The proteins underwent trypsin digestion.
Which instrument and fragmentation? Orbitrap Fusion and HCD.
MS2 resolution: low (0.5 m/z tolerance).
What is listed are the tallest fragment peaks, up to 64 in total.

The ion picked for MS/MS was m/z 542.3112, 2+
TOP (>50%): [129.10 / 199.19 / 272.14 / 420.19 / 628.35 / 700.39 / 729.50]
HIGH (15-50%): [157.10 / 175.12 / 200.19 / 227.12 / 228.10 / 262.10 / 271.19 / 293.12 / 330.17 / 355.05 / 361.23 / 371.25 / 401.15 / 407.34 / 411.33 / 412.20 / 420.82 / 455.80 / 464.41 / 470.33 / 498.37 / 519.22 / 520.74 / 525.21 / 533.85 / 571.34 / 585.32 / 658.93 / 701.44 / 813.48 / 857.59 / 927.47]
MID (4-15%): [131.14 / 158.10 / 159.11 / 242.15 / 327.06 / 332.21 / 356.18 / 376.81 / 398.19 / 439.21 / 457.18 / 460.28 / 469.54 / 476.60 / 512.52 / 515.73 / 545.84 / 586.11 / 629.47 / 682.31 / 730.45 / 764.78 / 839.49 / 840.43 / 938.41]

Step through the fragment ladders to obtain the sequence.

The precursor sits at m/z 542.3112 with charge 2+, so the neutral mass is 1082.608 Da.

From the C-terminus, the y series, with water plus one proton (19.018) as its origin:
y1 175.12: +156.10 = R
y2 272.14: +97.02 = P
y3 401.15: +129.01 = E
y5 571.34: +170.19 = a gap (could be A + V, or G + L/I, in either order)
y6 628.35: +57.01 = G
y7 729.50: +101.15 = T
y8 857.59: +128.09 = K/Q
Step from the last y ion to MH+: 226.03 = a gap (could be E + P, or L/I + L/I, in either order)

b ladder, starting at 1.007 for a proton, read from the N-terminus:
b2 227.12: +226.11 = a gap (could be E + P, or L/I + L/I, in either order)
b3 355.05: +127.93 = K/Q

Combined: [226.11](K/Q)TG[170.19]EPR. These steps give only the mass of each gap.

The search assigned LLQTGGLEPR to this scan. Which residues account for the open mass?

The gap of 226.11 is LL, calculated 226.168.
The gap of 170.19 is GL, calculated 170.106.
Total: 1082.608 Da calculated, 1082.608 Da from the precursor.

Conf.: confident, 99%
Assigned peaks: {"175.12": "y1", "272.14": "y2", "401.15": "y3", "571.34": "y5", "628.35": "y6", "729.50": "y7", "857.59": "y8", "227.12": "b2", "355.05": "b3", "157.10": "y1-18", "840.43": "y8-17", "439.21": "b4-17", "199.19": "a2", "327.06": "a3", "629.47": "y6+i", "730.45": "y7+i"}